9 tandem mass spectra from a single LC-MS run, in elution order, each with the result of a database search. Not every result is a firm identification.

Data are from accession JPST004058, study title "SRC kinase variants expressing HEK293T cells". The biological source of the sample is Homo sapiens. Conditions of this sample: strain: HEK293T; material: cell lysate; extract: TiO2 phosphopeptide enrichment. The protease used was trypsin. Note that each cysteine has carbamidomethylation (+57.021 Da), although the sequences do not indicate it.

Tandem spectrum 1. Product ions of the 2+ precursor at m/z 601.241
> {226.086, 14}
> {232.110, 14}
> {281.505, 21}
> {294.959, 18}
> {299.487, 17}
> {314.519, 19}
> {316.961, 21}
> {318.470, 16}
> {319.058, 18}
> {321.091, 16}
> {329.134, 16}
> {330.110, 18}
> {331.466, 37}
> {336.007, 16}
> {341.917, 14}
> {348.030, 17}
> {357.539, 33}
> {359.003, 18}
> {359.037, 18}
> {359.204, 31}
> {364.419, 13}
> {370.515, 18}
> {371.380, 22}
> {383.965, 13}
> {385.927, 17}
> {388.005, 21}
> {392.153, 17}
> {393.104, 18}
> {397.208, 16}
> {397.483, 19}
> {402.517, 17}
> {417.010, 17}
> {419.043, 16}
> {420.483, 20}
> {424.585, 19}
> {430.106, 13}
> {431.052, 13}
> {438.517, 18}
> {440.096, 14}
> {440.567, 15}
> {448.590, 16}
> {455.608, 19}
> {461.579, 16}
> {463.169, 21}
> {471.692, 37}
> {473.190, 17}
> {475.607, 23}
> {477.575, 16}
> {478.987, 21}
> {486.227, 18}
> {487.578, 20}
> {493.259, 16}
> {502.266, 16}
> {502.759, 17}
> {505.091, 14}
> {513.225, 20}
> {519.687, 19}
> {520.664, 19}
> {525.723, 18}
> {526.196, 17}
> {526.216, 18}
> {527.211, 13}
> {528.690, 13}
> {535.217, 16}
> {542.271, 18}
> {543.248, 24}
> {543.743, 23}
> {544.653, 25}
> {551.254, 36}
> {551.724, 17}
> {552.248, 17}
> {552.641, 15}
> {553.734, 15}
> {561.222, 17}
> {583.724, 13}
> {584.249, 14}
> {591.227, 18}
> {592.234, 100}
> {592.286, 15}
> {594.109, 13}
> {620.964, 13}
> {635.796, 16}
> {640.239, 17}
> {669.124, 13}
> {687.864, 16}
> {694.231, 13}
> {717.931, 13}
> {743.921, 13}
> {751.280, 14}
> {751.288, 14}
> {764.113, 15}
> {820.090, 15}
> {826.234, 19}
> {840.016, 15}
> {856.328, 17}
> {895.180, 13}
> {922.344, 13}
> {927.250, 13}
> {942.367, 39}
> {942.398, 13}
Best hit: QMSSQNS[Phospho]PSR (prob. 0.85) / anything else (prob. 0.15)
Cleavages seen: 4 of 9
Assignments: 592.234 p-H2O²⁺; 942.367 y8; 471.692 y8²⁺; 359.204 y3; 463.169 y8-NH3²⁺; 826.234 b7-NH3; 330.110 b3-NH3; 542.271 y5-H3PO4; 552.248 p-H3PO4²⁺; 640.239 y5; 526.196 y4; 232.110 a2; 751.280 y6-NH3; 528.690 y9-NH3²⁺

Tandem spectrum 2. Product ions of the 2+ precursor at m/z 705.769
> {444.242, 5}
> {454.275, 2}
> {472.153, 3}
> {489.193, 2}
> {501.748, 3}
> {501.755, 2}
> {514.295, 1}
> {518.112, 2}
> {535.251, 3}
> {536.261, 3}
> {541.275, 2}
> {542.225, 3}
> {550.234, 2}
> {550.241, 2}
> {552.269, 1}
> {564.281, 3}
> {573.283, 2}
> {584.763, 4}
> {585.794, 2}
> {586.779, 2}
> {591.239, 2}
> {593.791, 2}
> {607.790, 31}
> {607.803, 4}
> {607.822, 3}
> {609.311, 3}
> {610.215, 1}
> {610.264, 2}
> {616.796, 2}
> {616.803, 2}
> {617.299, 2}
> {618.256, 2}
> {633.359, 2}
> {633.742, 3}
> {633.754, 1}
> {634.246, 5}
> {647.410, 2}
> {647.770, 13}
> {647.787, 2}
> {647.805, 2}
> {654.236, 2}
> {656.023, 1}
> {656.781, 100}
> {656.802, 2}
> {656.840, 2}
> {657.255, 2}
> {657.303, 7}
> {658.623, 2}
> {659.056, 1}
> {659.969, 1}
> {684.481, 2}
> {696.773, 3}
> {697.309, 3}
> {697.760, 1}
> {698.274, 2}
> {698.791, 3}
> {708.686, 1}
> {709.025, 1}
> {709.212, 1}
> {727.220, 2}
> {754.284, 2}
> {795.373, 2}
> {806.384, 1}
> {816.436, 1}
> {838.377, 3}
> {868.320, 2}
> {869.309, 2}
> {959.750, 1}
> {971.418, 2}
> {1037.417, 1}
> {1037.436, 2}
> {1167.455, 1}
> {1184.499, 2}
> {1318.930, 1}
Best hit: SGS[Phospho]QGRTDS[Phospho]VEK (prob. 0.60) / S[Phospho]GSQGRTDS[Phospho]VEK (prob. 0.40)
Assignments, taking the likeliest candidate: 656.781 p-H3PO4²⁺; 444.242 y4-H3PO4; 584.763 y10-H3PO4²⁺; 696.773 p-H2O²⁺; 542.225 y4; 633.742 y10²⁺; 550.241 y9²⁺; 971.418 y8; 869.309 b8; 657.255 y5; 754.284 b7; 1037.417 b10-H3PO4; 816.436 y7-H3PO4

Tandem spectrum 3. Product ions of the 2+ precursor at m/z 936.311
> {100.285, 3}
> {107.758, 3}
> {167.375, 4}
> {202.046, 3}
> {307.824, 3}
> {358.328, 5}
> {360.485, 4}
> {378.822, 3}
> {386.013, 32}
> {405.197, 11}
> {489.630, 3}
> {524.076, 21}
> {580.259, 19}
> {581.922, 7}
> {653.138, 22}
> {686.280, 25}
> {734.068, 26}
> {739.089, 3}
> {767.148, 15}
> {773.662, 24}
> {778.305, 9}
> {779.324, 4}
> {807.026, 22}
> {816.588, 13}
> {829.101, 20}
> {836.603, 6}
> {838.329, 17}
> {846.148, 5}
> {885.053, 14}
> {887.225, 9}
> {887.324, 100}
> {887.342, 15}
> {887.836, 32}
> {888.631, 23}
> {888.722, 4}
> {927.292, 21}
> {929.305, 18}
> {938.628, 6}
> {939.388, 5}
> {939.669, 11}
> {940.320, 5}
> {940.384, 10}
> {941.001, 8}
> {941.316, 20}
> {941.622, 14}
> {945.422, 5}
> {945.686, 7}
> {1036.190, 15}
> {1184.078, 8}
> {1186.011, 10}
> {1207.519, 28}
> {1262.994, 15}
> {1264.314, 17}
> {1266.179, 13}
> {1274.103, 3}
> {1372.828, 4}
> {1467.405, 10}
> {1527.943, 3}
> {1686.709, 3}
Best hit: RSEDES[Phospho]ET[Phospho]EDEEEK (prob. 0.40) / RS[Phospho]EDESET[Phospho]EDEEEK (prob. 0.15) / RS[Phospho]EDES[Phospho]ETEDEEEK (prob. 0.05) / anything else (prob. 0.40)
Assignments, taking the likeliest candidate: 887.324 p-H3PO4²⁺; 686.280 b6-H3PO4; 927.292 p-H2O²⁺; 941.316 y7-H2O; 405.197 y3; 1467.405 b11; 778.305 y6

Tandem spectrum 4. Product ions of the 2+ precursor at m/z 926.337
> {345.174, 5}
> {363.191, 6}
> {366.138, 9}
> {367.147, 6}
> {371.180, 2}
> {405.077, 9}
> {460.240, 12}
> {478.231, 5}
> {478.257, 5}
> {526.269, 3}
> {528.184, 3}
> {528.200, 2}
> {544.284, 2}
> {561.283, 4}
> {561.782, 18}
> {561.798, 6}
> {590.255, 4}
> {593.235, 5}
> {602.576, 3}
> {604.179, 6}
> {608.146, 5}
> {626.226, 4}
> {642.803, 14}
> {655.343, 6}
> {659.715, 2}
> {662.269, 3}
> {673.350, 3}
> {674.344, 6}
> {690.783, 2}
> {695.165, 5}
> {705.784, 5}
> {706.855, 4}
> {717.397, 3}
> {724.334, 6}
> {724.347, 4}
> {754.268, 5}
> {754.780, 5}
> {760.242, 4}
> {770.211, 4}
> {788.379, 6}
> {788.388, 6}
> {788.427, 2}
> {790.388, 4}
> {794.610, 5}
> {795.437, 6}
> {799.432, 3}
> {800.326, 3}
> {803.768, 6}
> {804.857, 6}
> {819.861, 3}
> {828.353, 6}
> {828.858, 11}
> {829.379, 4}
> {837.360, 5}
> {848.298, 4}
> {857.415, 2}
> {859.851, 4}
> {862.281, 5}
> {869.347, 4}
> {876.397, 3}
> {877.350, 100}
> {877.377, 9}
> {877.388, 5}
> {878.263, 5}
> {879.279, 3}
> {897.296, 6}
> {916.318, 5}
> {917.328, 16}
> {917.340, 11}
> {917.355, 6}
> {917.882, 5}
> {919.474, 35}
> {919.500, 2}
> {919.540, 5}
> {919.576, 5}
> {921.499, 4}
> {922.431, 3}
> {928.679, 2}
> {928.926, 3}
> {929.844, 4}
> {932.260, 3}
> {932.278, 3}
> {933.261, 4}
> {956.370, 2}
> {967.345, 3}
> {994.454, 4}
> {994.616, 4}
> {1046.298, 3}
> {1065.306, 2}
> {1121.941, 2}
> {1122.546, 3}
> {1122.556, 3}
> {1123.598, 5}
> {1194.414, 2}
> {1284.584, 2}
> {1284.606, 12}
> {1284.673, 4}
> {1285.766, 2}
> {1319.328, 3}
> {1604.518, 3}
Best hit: SAGESKLDS[Phospho]HS[Phospho]DDDTK (prob. 0.95)
Cleavages seen: 8 of 15
Assignments: 877.350 p-H3PO4²⁺; 917.328 p-H2O²⁺; 788.379 b8; 897.296 y7; 655.343 b7-H2O; 363.191 y3; 754.268 y12²⁺; 593.235 y5; 345.174 y3-H2O; 994.454 b10-H3PO4; 760.242 y6; 673.350 b7; 879.279 y7-H2O; 1046.298 y8-H2O; 1604.518 b14; 662.269 y6-H3PO4; 857.415 b9-H3PO4; 1194.414 y10-H3PO4

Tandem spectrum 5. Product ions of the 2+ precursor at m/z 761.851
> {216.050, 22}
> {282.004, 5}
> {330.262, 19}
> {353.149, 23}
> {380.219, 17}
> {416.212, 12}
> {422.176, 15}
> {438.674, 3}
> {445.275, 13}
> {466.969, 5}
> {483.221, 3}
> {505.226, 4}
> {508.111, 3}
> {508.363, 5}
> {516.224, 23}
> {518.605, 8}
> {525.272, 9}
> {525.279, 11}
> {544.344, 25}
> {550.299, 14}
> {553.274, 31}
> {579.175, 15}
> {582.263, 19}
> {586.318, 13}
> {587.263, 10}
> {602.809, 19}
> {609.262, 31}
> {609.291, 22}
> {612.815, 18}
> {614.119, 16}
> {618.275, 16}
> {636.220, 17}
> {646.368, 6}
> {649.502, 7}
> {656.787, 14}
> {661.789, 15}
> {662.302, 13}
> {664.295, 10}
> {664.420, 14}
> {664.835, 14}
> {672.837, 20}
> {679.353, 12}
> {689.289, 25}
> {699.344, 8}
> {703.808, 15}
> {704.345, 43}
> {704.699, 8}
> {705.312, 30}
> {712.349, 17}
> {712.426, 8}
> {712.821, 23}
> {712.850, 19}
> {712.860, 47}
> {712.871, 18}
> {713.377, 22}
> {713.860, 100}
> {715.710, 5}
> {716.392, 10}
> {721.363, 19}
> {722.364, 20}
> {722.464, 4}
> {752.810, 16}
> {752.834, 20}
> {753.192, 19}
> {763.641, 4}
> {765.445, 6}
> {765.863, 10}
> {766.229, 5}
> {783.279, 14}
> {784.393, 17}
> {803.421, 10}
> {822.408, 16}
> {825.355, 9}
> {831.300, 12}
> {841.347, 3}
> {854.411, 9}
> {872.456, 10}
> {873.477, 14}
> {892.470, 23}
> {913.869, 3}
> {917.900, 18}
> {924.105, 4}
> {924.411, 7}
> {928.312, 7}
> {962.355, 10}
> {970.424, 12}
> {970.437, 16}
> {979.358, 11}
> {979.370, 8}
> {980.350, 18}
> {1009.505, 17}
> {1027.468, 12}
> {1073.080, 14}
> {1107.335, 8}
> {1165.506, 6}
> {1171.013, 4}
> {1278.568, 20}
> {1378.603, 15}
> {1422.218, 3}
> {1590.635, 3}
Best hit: LSSQHS[Phospho]SGDVGLGAK (prob. 0.98)
Cleavages seen: 9 of 14
Assignments: 712.860 p-H3PO4²⁺; 553.274 b5; 609.262 y12-H2O²⁺; 705.312 y14²⁺; 544.344 y6; 752.834 p-H2O²⁺; 1009.505 y11-H3PO4; 618.275 y12²⁺; 661.789 y13²⁺; 445.275 y5; 416.212 b4; 970.424 y10; 979.358 b9; 525.279 a5; 803.421 y9; 716.392 y8; 872.456 y10-H3PO4

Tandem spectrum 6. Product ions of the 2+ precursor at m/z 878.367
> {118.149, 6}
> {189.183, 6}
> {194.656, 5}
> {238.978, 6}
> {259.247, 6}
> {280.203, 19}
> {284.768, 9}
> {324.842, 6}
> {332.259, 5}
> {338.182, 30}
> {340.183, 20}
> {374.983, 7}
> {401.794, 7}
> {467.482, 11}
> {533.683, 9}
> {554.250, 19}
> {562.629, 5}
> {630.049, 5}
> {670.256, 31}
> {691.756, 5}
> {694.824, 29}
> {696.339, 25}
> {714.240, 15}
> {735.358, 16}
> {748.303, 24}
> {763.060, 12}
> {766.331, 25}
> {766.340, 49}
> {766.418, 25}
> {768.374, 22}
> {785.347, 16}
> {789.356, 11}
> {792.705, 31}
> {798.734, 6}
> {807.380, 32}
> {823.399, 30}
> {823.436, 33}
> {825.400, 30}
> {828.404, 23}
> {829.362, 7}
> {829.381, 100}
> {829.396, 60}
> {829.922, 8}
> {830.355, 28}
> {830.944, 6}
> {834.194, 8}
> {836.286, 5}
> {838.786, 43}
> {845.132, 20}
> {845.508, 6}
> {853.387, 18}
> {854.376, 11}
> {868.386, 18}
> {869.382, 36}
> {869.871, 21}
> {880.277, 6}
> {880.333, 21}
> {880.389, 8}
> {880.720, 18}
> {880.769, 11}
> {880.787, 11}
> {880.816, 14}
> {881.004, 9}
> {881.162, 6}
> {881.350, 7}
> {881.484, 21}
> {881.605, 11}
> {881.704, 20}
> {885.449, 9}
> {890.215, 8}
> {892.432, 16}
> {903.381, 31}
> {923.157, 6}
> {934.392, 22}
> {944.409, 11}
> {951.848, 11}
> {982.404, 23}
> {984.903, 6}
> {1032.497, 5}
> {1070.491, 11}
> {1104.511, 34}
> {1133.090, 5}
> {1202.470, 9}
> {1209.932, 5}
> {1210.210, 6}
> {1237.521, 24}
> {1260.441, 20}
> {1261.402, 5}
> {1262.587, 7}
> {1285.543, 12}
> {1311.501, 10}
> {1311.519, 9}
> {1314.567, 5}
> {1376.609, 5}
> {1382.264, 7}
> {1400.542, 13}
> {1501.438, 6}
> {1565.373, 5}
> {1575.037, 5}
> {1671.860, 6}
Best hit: HTSGNNLVS[Phospho]PDTDYR (prob. 0.80) / HT[Phospho]SGNNLVSPDTDYR (prob. 0.10) / anything else (prob. 0.10)
Assignments, taking the likeliest candidate: 829.381 p-H3PO4²⁺; 766.340 y6; 1104.511 b11-H3PO4; 823.399 b8; 338.182 y2; 869.871 p-NH3²⁺; 554.250 y4; 892.432 b9-H3PO4; 1400.542 b13-H2O; 1202.470 b11

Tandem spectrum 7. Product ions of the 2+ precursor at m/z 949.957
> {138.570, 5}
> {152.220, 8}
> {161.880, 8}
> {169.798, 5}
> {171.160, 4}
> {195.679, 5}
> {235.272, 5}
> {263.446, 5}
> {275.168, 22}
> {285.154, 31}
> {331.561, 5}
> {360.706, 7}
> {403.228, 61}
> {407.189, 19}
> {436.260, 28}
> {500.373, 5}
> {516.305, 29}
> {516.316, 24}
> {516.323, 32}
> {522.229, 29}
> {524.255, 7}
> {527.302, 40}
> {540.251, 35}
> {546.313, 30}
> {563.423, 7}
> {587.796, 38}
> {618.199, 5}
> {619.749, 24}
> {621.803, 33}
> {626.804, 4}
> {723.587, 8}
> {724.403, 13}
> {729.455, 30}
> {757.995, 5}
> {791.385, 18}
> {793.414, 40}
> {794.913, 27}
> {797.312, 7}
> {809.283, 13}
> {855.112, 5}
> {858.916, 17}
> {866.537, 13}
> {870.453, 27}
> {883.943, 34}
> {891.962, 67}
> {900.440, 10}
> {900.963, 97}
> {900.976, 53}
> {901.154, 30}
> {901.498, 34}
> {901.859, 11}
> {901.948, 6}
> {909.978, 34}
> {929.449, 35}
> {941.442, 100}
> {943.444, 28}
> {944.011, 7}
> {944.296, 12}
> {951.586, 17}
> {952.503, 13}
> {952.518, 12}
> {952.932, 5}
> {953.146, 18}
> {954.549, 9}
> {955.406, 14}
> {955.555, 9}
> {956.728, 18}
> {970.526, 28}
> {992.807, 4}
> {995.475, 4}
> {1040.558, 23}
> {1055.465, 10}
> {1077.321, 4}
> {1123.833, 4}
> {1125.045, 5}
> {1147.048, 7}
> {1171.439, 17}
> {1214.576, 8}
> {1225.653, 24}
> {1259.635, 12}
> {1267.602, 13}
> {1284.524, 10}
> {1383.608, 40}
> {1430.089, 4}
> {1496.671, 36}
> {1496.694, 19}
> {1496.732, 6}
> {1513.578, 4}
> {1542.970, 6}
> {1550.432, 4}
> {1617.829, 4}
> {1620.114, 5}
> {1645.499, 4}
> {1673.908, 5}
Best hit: [Gln->pyro-Glu]-QAQTQTS[Phospho]PEHLVLQQK (prob. 0.55) / [Gln->pyro-Glu]-QAQTQT[Phospho]SPEHLVLQQK (prob. 0.20) / [Gln->pyro-Glu]-QAQT[Phospho]QTSPEHLVLQQK (prob. 0.20)
Assignments, taking the likeliest candidate: 941.442 p-NH3²⁺; 900.963 p-H3PO4²⁺; 403.228 y3; 1383.608 b12; 1496.671 b13; 540.251 b5; 546.313 y9²⁺; 522.229 b5-H2O; 516.316 y4; 275.168 y2; 858.916 y14²⁺; 1171.439 b10; 1284.524 b11

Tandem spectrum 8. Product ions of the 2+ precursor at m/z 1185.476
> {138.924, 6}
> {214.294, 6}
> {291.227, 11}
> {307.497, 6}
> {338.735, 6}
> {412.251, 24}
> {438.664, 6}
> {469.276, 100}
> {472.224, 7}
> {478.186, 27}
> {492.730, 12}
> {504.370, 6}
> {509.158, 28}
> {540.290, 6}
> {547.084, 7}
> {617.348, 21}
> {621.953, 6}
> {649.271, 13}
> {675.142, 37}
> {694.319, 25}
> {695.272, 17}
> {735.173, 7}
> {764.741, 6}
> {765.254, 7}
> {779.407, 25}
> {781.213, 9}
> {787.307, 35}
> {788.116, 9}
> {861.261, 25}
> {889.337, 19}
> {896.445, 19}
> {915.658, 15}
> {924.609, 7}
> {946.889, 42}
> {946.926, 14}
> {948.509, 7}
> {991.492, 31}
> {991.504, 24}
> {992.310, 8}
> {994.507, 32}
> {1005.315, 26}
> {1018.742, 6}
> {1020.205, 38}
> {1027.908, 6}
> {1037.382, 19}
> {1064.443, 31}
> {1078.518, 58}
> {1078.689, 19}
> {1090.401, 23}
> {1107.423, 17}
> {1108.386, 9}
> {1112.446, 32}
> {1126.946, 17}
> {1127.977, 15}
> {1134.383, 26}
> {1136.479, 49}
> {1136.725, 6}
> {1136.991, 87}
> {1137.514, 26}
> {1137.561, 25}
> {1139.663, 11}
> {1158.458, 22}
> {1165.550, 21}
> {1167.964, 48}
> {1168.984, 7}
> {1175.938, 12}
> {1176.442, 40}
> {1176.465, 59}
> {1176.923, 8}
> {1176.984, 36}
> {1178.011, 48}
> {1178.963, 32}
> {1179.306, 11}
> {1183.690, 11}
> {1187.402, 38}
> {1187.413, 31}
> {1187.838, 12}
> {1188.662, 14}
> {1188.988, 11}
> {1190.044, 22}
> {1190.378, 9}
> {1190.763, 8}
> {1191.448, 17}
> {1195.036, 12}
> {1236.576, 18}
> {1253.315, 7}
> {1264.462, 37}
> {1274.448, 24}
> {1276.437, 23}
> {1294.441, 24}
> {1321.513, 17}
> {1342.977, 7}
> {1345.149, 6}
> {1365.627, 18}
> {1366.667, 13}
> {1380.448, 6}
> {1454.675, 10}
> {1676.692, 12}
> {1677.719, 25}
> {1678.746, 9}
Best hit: FNSESES[Phospho]GSEASSPDYFGPPAK (prob. 0.60) / FNSES[Phospho]ESGSEASSPDYFGPPAK (prob. 0.15) / FNSESESGS[Phospho]EASSPDYFGPPAK (prob. 0.15) / FNS[Phospho]ESESGSEASSPDYFGPPAK (prob. 0.05)
Assignments, taking the likeliest candidate: 469.276 y5; 1176.465 p-H2O²⁺; 1078.518 y10; 1136.479 p-H3PO4²⁺; 946.889 y18²⁺; 1187.402 b11-H2O; 1176.984 p-NH3²⁺; 991.492 y9; 478.186 b4; 1005.315 b9; 1134.383 b10; 861.261 b7; 779.407 y7; 412.251 y4; 1165.550 y11; 1365.627 y13; 1236.576 y12; 1107.423 b11-H3PO4; 1676.692 y16

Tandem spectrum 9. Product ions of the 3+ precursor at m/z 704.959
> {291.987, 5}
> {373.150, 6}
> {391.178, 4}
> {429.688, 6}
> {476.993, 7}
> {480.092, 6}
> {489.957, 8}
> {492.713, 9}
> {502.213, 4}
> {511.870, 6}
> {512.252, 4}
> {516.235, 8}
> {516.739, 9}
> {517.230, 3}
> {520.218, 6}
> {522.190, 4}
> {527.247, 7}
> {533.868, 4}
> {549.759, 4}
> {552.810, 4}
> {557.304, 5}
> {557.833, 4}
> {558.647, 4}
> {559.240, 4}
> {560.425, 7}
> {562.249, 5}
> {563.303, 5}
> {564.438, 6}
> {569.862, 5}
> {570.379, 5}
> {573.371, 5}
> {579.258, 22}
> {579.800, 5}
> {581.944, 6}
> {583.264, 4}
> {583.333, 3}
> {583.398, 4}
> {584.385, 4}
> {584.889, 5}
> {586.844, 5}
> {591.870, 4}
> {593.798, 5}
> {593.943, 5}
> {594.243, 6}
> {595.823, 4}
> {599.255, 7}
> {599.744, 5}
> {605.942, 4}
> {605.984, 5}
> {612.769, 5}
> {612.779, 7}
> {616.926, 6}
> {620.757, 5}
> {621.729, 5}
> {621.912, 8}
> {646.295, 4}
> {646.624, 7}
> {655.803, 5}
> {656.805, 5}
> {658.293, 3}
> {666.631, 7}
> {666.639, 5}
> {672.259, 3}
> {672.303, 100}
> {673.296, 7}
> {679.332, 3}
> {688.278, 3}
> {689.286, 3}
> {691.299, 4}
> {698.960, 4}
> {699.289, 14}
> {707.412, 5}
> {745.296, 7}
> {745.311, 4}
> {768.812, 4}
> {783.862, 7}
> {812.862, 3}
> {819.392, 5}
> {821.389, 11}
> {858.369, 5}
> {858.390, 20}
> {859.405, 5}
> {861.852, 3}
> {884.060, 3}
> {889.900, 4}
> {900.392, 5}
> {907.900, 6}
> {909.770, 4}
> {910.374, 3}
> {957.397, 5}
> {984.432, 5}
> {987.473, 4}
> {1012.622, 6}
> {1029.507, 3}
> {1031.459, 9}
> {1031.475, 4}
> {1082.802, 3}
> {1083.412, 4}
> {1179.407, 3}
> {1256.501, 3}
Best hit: AEDKDEGIGS[Phospho]PDIWEDEK (prob. 0.99)
Cleavages seen: 9 of 17
Assignments: 672.303 p-H3PO4³⁺; 579.258 y10-H3PO4²⁺; 858.390 b8; 699.289 p-NH3³⁺; 516.739 y8²⁺ isotope; 492.713 b10-H3PO4²⁺; 516.235 y8²⁺; 745.296 b7; 373.150 b7²⁺; 429.688 b8²⁺; 520.218 y4; 907.900 y16-H3PO4²⁺; 599.744 y9²⁺; 984.432 b10-H3PO4; 819.392 y6; 1031.475 y8; 502.213 y4-H2O; 768.812 y13-H2O²⁺; 698.960 p-H2O³⁺; 391.178 y3; 559.240 b5; 512.252 internal PDIW; 689.286 y5-NH3; 861.852 b15²⁺; 688.278 b6; 910.374 b16-H2O²⁺; 812.862 b15-H3PO4²⁺